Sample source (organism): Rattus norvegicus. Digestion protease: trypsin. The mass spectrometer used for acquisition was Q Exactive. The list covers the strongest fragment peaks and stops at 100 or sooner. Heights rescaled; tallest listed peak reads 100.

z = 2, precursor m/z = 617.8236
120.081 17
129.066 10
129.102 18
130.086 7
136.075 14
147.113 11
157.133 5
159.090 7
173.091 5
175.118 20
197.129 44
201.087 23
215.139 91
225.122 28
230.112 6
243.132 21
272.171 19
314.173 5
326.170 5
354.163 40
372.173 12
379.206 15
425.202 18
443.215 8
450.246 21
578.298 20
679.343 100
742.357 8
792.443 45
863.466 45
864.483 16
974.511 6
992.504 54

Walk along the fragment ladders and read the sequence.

Precursor record: m/z 617.8236 | charge 2+ | neutral mass 1233.633 Da.

y ladder, read from the C-terminal end, beginning with water plus a proton (19.018):
y1 175.118: +156.100 = R
y3 379.206: +204.088 = tentatively F + G, order unknown
y4 450.246: +71.040 = A
y5 578.298: +128.052 = Q
y6 679.343: +101.045 = T
y7 792.443: +113.100 = L/I
y8 863.466: +71.023 = A
y9 992.504: +129.038 = E
Last y ion to MH+: 242.14 = tentatively E + L/I, or K + N, order unknown

From the N-terminus, the b series, with one proton (1.007) as its origin:
b2 243.132: +242.125 = tentatively E + L/I, or K + N, order unknown
b3 372.173: +129.041 = E
b4 443.215: +71.042 = A

Combined: (242.125 Da)EALTQA(204.088 Da)R. These steps give only the mass of each gap. L is written for L/I.

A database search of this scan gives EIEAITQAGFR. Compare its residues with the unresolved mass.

- EI: calculated 242.127, observed 242.125
- GF: calculated 204.090, observed 204.088
The peptide's calculated mass is 1233.635 Da.

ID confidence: 99%
Labelled peaks: [(120.081, "F immonium"), (129.066, "AG internal"), (173.091, "EA-CO internal"), (175.118, "y1"), (201.087, "EA internal"), (215.139, "a2"), (225.122, "b2-H2O"), (230.112, "TQ internal"), (243.132, "b2"), (354.163, "b3-H2O"), (372.173, "b3"), (379.206, "y3"), (425.202, "b4-H2O"), (443.215, "b4"), (450.246, "y4"), (578.298, "y5"), (679.343, "y6"), (792.443, "y7"), (863.466, "y8"), (974.511, "y9-H2O"), (992.504, "y9")]